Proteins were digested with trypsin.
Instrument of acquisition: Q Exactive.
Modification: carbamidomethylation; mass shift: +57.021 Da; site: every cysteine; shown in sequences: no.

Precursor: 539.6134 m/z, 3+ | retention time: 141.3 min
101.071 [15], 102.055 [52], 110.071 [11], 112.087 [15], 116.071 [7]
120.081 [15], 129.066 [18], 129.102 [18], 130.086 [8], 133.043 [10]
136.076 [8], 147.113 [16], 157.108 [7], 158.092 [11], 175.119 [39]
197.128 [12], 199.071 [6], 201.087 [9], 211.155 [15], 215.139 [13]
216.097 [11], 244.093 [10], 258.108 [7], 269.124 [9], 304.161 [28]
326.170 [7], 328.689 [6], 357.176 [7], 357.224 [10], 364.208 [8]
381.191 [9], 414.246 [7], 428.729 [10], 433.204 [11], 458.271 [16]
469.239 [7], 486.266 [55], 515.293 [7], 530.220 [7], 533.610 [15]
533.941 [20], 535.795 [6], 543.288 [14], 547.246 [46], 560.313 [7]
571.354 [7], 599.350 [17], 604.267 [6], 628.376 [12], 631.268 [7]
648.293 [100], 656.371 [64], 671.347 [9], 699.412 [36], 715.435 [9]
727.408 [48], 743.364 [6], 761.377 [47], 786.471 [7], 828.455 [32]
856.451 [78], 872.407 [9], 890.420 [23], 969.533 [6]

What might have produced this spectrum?
RVTELGAELTNEER
Conf.: very high

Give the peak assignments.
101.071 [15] [internal GA-CO], 102.055 [52] [Imm-E], 110.071 [11] [?], 112.087 [15] [Imm-R-NH3], 116.071 [7] [?]
120.081 [15] [b2-NH3(2+)], 129.066 [18] [internal GA], 129.102 [18] [?], 130.086 [8] [?], 133.043 [10] [?]
136.076 [8] [?], 147.113 [16] [?], 157.108 [7] [y1-H2O], 158.092 [11] [y1-NH3], 175.119 [39] [y1]
197.128 [12] [internal LT-H2O], 199.071 [6] [?], 201.087 [9] [internal AE], 211.155 [15] [?], 215.139 [13] [internal LT]
216.097 [11] [internal TN], 244.093 [10] [internal NE], 258.108 [7] [internal GAE], 269.124 [9] [?], 304.161 [28] [y2]
326.170 [7] [?], 328.689 [6] [b6(2+)], 357.176 [7] [?], 357.224 [10] [b3], 364.208 [8] [b7(2+)]
381.191 [9] [y6(2+)], 414.246 [7] [?], 428.729 [10] [b8(2+)], 433.204 [11] [y3], 458.271 [16] [a4]
469.239 [7] [b4-NH3], 486.266 [55] [b4], 515.293 [7] [?], 530.220 [7] [y4-NH3], 533.610 [15] [precursor-H2O(3+)]
533.941 [20] [precursor-NH3(3+)], 535.795 [6] [b10(2+)], 543.288 [14] [?], 547.246 [46] [y4], 560.313 [7] [?]
571.354 [7] [a5], 599.350 [17] [b5], 604.267 [6] [?], 628.376 [12] [a6], 631.268 [7] [y5-NH3]
648.293 [100] [y5], 656.371 [64] [b6], 671.347 [9] [?], 699.412 [36] [a7], 715.435 [9] [?]
727.408 [48] [b7], 743.364 [6] [y6-H2O], 761.377 [47] [y6], 786.471 [7] [?], 828.455 [32] [a8]
856.451 [78] [b8], 872.407 [9] [y7-H2O], 890.420 [23] [y7], 969.533 [6] [b9]

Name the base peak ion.
mz=648.293; ion=y5; description=the last 5 residues (TNEER), charge 1+